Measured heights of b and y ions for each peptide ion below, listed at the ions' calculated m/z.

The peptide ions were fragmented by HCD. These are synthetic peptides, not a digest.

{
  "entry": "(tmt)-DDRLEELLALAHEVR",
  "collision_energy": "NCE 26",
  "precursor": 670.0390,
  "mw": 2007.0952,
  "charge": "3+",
  "peak_list": [[175.1190, 25, "y1"], [274.1874, 100, "y2"], [308.6662, 5, "b3++"], [345.1971, 30, "b1"], [403.2299, 5, "y3"], [429.7296, 25, "b5++"], [460.2241, 10, "b2"], [494.2509, 35, "b6++"], [540.2889, 10, "y4"], [550.7929, 15, "b7++"], [607.3349, 45, "b8++"], [611.3260, 20, "y5"], [642.8535, 40, "b9++"], [699.3955, 30, "b10++"], [724.4100, 15, "y6"], [734.9141, 30, "b11++"], [774.9465, 10, "y13++"], [795.4471, 15, "y7"], [803.4435, 15, "b12++"], [832.4600, 30, "y14++"], [867.9648, 80, "b13++"], [908.5312, 10, "y8"], [917.4990, 15, "b14++"]]
}

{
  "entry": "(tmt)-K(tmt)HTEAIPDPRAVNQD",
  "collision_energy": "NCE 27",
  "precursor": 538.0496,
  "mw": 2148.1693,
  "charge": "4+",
  "peak_list": [[134.0448, 13, "y1"], [262.1034, 3, "y2"], [318.8640, 6, "b4+++"], [342.5430, 26, "b5+++"], [362.7471, 2, "b2++"], [376.1463, 2, "y3"], [380.2377, 5, "b6+++"], [400.2065, 7, "y7++"], [413.2710, 2, "b3++"], [450.9309, 2, "b8+++"], [477.7923, 12, "b4++"], [506.2463, 6, "y9++"], [513.3109, 91, "b5++"], [535.3156, 2, "b10+++"], [558.9946, 2, "b11+++"], [569.8528, 84, "b6++"], [592.0174, 7, "b12+++"], [630.0317, 30, "b13+++"], [672.7179, 16, "b14+++"], [675.8927, 100, "b8++"], [799.4057, 5, "y7"], [1011.4854, 2, "y9"]]
}

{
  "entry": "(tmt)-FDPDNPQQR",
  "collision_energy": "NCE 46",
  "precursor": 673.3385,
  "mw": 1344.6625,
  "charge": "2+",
  "peak_list": [[175.1190, 38, "y1"], [303.1775, 10, "y2"], [377.2386, 24, "b1"], [431.2361, 3, "y3"], [492.2656, 100, "b2"], [528.2889, 25, "y4"], [589.3184, 4, "b3"], [642.3318, 68, "y5"], [704.3453, 39, "b4"], [757.3588, 2, "y6"], [818.3882, 18, "b5"], [854.4115, 41, "y7"]]
}

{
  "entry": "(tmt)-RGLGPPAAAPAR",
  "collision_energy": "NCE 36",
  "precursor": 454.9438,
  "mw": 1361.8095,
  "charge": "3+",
  "peak_list": [[172.1080, 5, "y3++"], [175.1190, 53, "y1"], [193.6393, 6, "b1++"], [222.1500, 14, "b2++"], [246.1561, 2, "y2"], [278.6920, 4, "b3++"], [307.2028, 38, "b4++"], [327.1901, 16, "y7++"], [343.2088, 21, "y3"], [355.7292, 70, "b5++"], [375.7165, 13, "y8++"], [386.2713, 3, "b1"], [404.2556, 29, "b6++"], [414.2459, 18, "y4"], [439.7741, 42, "b7++"], [443.2928, 3, "b2"], [475.2927, 63, "b8++"], [485.2831, 39, "y5"], [510.8112, 51, "b9++"], [556.3202, 38, "y6"], [559.3376, 5, "b10++"], [594.8561, 9, "b11++"], [613.3983, 22, "b4"], [653.3729, 100, "y7"], [750.4257, 10, "y8"], [807.4471, 5, "y9"], [878.5410, 3, "b7"], [920.5312, 2, "y10"], [949.5781, 4, "b8"], [977.5527, 4, "y11"], [1020.6152, 6, "b9"]]
}

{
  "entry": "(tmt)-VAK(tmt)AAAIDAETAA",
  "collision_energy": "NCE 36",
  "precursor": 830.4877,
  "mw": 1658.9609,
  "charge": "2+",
  "peak_list": [[161.0921, 3, "y2"], [262.1397, 2, "y3"], [329.2386, 8, "b1"], [400.2757, 3, "b2"], [485.8261, 36, "b6++"], [542.3682, 17, "b7++"], [599.8817, 100, "b8++"], [635.4002, 38, "b9++"], [699.9215, 70, "b10++"], [750.4453, 34, "b11++"], [757.5336, 2, "b3"], [785.9639, 9, "b12++"], [828.5707, 3, "b4"], [899.6078, 4, "b5"], [970.6450, 7, "b6"], [1083.7290, 3, "b7"], [1198.7560, 5, "b8"], [1269.7931, 3, "b9"], [1398.8357, 2, "b10"]]
}

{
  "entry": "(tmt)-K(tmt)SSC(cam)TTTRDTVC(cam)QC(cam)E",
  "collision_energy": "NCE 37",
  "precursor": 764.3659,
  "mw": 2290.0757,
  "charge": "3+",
  "peak_list": [[148.0604, 27, "y1"], [294.2177, 15, "b1++"], [308.0911, 100, "y2"], [337.7337, 11, "b2++"], [381.2497, 12, "b3++"], [436.1497, 7, "y3"], [461.2650, 14, "b4++"], [511.7889, 14, "b5++"], [562.3127, 15, "b6++"], [587.4281, 12, "b1"], [596.1803, 13, "y4"], [612.8365, 16, "b7++"], [690.8871, 11, "b8++"], [748.4006, 53, "b9++"], [798.9244, 47, "b10++"], [848.4586, 46, "b11++"], [928.4739, 35, "b12++"], [992.5032, 43, "b13++"], [1168.4722, 7, "y9"], [1269.5198, 6, "y10"], [1370.5675, 7, "y11"], [1704.6622, 4, "y14"]]
}

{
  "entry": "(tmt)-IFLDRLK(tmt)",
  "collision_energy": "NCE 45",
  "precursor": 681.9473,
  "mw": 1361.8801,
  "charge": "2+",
  "peak_list": [[343.2543, 98, "b1"], [376.2757, 100, "y1"], [489.3598, 53, "y2"], [490.3227, 63, "b2"], [603.4067, 22, "b3"], [645.4609, 51, "y3"], [718.4337, 68, "b4"], [760.4879, 8, "y4"], [874.5348, 13, "b5"], [1020.6403, 17, "y6"]]
}

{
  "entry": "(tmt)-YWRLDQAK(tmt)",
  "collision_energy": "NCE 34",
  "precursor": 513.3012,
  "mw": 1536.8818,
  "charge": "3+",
  "peak_list": [[368.2106, 7, "b3++"], [376.2757, 13, "y1"], [393.2336, 5, "b1"], [424.7527, 1, "b4++"], [447.3128, 14, "y2"], [482.2661, 100, "b5++"], [546.2954, 3, "b6++"], [573.3351, 5, "y7++"], [575.3714, 37, "y3"], [579.3129, 4, "b2"], [581.8140, 2, "b7++"], [690.3984, 24, "y4"], [803.4824, 3, "y5"]]
}

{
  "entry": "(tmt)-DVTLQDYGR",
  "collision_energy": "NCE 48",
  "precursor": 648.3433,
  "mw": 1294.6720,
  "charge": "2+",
  "peak_list": [[175.1190, 66, "y1"], [232.1404, 12, "y2"], [345.1971, 91, "b1"], [395.2037, 100, "y3"], [444.2656, 38, "b2"], [510.2307, 5, "y4"], [545.3132, 54, "b3"], [638.2892, 3, "y5"], [658.3973, 13, "b4"], [751.3734, 3, "y6"], [786.4559, 5, "b5"], [852.4210, 3, "y7"], [901.4828, 9, "b6"], [951.4894, 7, "y8"]]
}

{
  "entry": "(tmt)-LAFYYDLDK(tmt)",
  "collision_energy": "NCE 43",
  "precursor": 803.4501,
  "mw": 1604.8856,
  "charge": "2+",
  "peak_list": [[343.2543, 85, "b1"], [376.2757, 100, "y1"], [414.2914, 96, "b2"], [491.3027, 17, "y2"], [561.3598, 64, "b3"], [604.3867, 37, "y3"], [719.4137, 16, "y4"], [724.4232, 26, "b4"], [882.4770, 14, "y5"], [887.4865, 7, "b5"], [1002.5134, 27, "b6"], [1045.5403, 11, "y6"], [1115.5974, 2, "b7"], [1192.6088, 5, "y7"], [1230.6244, 7, "b8"], [1263.6459, 6, "y8"]]
}

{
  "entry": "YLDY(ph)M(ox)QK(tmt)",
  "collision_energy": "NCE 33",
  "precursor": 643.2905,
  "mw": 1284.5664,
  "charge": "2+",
  "peak_list": [[277.1547, 29, "b2"], [376.2757, 100, "y1"], [392.1816, 31, "b3"], [447.7033, 11, "y4++"], [504.3343, 88, "y2"], [505.2168, 41, "y5++"], [561.7589, 33, "y6++"], [635.2112, 14, "b4"], [651.3697, 43, "y3"], [894.3994, 27, "y4"], [1009.4263, 68, "y5"], [1122.5104, 4, "y6"]]
}

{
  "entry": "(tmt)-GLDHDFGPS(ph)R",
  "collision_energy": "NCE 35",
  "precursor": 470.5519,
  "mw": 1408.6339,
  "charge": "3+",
  "peak_list": [[175.1190, 11, "y1"], [287.1917, 3, "b1"], [326.6844, 43, "b4++"], [384.1979, 100, "b5++"], [400.2757, 6, "b2"], [457.7321, 5, "b6++"], [486.2429, 5, "b7++"], [515.3027, 89, "b3"], [652.3616, 3, "b4"], [767.3885, 3, "b5"]]
}

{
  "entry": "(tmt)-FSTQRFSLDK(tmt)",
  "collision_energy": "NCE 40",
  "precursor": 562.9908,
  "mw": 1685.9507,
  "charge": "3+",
  "peak_list": [[376.2757, 100, "y1"], [377.2386, 23, "b1"], [425.2426, 15, "b5++"], [464.2707, 23, "b2"], [491.3027, 46, "y2"], [497.7978, 1, "y6++"], [498.7769, 2, "b6++"], [542.2928, 3, "b7++"], [561.8271, 2, "y7++"], [565.3184, 27, "b3"], [598.8349, 3, "b8++"], [604.3867, 23, "y3"], [612.3509, 4, "y8++"], [655.8669, 14, "y9++"], [656.3484, 42, "b9++"], [691.4188, 37, "y4"], [693.3769, 19, "b4"], [838.4872, 25, "y5"], [849.4780, 2, "b5"], [1310.7266, 3, "y9"], [1311.6895, 5, "b9"]]
}

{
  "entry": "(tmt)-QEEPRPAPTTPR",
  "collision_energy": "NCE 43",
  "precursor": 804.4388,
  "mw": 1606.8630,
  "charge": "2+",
  "peak_list": [[175.1190, 58, "y1"], [272.1717, 46, "y2"], [358.2288, 69, "b1"], [370.2085, 4, "y7++"], [373.2194, 5, "y3"], [474.2671, 2, "y4"], [487.2714, 91, "b2"], [496.7854, 23, "y9++"], [519.2825, 2, "b7++"], [561.3067, 2, "y10++"], [571.3198, 18, "y5"], [616.3140, 100, "b3"], [618.3327, 2, "b9++"], [642.3569, 5, "y6"], [713.3668, 11, "b4"], [739.4097, 53, "y7"], [869.4678, 4, "b5"], [1235.6582, 3, "b9"]]
}